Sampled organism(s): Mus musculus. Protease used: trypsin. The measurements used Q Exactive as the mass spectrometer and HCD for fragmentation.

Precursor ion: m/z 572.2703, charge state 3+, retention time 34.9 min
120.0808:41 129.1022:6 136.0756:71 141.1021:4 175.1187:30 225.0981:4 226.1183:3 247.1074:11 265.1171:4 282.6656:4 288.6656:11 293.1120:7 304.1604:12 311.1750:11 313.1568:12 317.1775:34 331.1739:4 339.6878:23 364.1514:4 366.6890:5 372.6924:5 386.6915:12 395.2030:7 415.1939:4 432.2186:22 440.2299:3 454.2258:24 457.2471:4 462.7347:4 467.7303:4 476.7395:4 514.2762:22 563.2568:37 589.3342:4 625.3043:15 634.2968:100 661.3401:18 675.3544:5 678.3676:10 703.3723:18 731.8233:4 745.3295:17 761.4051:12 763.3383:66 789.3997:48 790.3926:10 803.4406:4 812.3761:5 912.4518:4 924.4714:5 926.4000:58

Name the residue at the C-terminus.
R, that is, arginine.

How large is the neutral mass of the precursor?
Neutral mass: 1713.789 Da; formula: (m/z − 1.00728) × 3.

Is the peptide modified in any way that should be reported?
Yes. To be listed: a diglycine remnant of ubiquitin on K2.

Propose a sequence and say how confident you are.
RK[GG]DFQYEAMQER, very high

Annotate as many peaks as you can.
634.30 -> y5, 136.08 -> immonium Y, 763.34 -> y6, 926.40 -> y7, 789.40 -> b5, 120.08 -> immonium F, 563.26 -> y4, 175.12 -> y1, 432.22 -> y3, 514.28 -> b3, 661.34 -> b4, 745.33 -> y6-H2O, 386.69 -> b5-NH3^2, 761.41 -> a5, 304.16 -> y2, 293.11 -> int(YE), 395.20 -> b5^2, 331.17 -> b4^2, 265.12 -> int(YE-CO), 364.15 -> int(YEA), 467.73 -> b6-H2O^2, 415.19 -> y3-NH3, 476.74 -> b6^2